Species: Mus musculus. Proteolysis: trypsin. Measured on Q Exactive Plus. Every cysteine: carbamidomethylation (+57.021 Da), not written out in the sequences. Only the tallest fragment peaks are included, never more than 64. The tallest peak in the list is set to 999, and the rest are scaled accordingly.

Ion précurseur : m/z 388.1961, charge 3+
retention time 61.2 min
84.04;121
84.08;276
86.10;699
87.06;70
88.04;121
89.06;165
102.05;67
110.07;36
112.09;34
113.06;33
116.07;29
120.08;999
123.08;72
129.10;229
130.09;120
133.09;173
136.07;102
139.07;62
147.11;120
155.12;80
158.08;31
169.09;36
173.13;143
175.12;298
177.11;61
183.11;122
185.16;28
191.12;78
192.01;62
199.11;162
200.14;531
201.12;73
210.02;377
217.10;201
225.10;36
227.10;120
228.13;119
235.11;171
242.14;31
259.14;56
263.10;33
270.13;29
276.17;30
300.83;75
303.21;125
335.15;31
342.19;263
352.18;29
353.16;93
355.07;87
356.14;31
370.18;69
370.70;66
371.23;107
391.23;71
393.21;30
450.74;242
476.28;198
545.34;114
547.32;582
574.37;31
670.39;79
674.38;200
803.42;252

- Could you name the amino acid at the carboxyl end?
  Arginine [R].

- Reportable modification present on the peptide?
  No modification to report.

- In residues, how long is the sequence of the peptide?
  9 residues.

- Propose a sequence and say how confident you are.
  1. FDPEELEKR, 0.99

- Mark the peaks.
  84.04 = imm E-H2O | 84.08 = imm K-NH3 | 86.10 = imm L/I | 88.04 = imm D | 102.05 = imm E | 112.09 = imm R-NH3 | 120.08 = imm F | 175.12 = y1 | 235.11 = a2 | 263.10 = b2 | 300.83 = y7³⁺ | 303.21 = y2 | 356.14 = int. PEE | 371.23 = int. LEK | 393.21 = y6-H2O²⁺ | 450.74 = y7²⁺ | 545.34 = y4 | 674.38 = y5 | 803.42 = y6